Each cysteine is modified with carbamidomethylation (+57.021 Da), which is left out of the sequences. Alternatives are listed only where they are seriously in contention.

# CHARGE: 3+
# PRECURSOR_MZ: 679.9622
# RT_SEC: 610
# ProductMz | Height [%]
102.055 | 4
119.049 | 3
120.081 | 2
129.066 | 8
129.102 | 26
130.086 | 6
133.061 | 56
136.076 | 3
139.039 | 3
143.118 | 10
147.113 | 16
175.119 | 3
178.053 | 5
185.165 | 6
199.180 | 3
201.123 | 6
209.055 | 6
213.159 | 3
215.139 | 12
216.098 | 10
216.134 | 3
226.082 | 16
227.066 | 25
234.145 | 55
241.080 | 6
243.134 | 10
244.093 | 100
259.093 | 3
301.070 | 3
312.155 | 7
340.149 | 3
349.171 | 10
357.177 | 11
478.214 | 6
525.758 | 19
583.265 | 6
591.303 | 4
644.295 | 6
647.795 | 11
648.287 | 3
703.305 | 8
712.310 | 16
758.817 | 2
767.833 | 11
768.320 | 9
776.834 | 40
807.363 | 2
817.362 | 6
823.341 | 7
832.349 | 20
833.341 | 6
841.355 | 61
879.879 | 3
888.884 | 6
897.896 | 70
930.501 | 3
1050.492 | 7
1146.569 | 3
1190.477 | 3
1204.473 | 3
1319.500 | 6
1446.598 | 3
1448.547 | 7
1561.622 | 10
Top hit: DQLEEEEDSRSELEDSK (near certain)
PTMs: none; Formula: C80H128N22O40; Precursor error: -0.5 ppm; Share of listed intensity explained: 73%; Backbone bonds with an ion: 12 of 16; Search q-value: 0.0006; From protein: Myosin-2 heavy chain (mhcA, P08799); Location: 1713-1729; Neutral mass: 2036.865 Da; Residues whose order the peaks leave open: D1-Q2, S9-E12
Peak annotations:
m/z 244.093: b(2)
m/z 897.896: y(15)++
m/z 841.355: y(14)++
m/z 234.145: y(2)
m/z 776.834: y(13)++
m/z 129.102: y(1)-H2O
m/z 227.066: b(2)-NH3
m/z 832.349: y(14)-H2O++
m/z 525.758: y(9)++
m/z 712.310: y(12)++
m/z 147.113: y(1)
m/z 226.082: b(2)-H2O
m/z 215.139: int LE-CO
m/z 647.795: y(11)++
m/z 357.177: b(3)
m/z 767.833: y(13)-H2O++
m/z 349.171: y(3)
m/z 243.134: int LE
m/z 216.098: a(2)
m/z 768.320: y(13)-NH3++
m/z 888.884: y(15)-H2O++
m/z 583.265: y(10)++
m/z 130.086: y(1)-NH3
m/z 241.080: int EE-H2O
m/z 478.214: y(4)
m/z 591.303: y(5)
m/z 102.055: Imm-E
m/z 216.134: y(2)-H2O
m/z 340.149: b(3)-NH3
m/z 259.093: int EE

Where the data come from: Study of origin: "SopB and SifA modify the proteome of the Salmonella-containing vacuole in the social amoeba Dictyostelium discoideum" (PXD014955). Species listed for the study: Dictyostelium discoideum and Salmonella enterica subsp. enterica serovar Typhimurium str. 14028S. Sample conditions: fraction: gel slice 2. The protease used was trypsin. The fragmentation method was HCD, and the measurements were made on Q Exactive.